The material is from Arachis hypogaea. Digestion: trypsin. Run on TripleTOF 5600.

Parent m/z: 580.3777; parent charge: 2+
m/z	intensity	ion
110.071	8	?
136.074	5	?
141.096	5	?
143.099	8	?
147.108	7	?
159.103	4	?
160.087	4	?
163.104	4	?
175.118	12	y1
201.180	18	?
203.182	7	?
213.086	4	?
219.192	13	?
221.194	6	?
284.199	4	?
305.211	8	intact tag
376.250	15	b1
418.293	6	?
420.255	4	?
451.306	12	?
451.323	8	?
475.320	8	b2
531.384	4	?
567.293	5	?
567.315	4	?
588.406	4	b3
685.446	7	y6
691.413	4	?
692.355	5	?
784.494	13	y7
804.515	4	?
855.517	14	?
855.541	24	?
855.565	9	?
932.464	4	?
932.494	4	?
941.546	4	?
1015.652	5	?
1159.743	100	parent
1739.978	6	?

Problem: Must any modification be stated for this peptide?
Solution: Yes; an iTRAQ 8-plex tag on the N-terminus.

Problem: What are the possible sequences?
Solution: (+304.21)-AVIVLQGR
Conf.: 0.95

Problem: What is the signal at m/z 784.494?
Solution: The ion observed at m/z 784.494 is y7. It represents the last 7 residues (VIVLQGR), charge 1+.